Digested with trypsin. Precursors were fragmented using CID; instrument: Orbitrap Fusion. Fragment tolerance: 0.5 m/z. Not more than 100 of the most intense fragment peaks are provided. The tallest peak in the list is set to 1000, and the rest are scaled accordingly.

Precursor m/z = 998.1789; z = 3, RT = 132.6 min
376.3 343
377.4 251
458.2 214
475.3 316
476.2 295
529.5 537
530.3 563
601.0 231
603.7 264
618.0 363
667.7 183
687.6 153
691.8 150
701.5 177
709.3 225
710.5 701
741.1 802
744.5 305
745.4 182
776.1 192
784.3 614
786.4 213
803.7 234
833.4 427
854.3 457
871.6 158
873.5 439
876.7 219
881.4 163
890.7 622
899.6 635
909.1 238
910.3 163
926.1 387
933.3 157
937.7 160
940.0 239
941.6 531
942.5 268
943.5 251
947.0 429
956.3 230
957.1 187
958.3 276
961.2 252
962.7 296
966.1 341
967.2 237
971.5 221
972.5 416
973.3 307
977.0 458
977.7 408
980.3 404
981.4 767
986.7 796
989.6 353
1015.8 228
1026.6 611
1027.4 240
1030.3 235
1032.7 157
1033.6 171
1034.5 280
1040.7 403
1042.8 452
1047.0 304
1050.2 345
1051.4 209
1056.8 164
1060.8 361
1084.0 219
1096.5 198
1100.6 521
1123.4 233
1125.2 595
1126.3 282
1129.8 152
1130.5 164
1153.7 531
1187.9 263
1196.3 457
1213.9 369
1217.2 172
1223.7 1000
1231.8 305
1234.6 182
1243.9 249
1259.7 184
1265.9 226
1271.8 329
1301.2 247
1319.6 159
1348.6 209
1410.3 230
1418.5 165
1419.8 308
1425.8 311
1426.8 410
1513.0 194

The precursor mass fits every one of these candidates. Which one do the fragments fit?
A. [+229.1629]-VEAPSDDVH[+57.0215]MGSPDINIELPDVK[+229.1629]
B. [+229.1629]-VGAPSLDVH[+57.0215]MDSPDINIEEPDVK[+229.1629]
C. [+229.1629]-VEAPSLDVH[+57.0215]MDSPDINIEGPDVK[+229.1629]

Candidate C. Matched b and y ions: 11 for A, 7 for B and 28 for C.

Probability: 0.90
Assigned peaks:
y1	376.3
y2	475.3
y4	687.6
y5	744.5
y6	873.5
y7	986.7
y8	1100.6
y9	1213.9
y11	1425.8
y12	1513.0
y15^2+	977.0
y16^2+	1026.6
y17^2+	1084.0
b3	529.5
b7	941.6
b8	1040.7
b9	1234.6
b9^2+	618.0
b11^2+	741.1
b13^2+	833.4
b14^2+	890.7
b15^2+	947.0
b17^2+	1060.8
b18^2+	1125.2
b19^2+	1153.7
b14-H2O^2+	881.4
y5 M+1	745.4
b7 M+1	942.5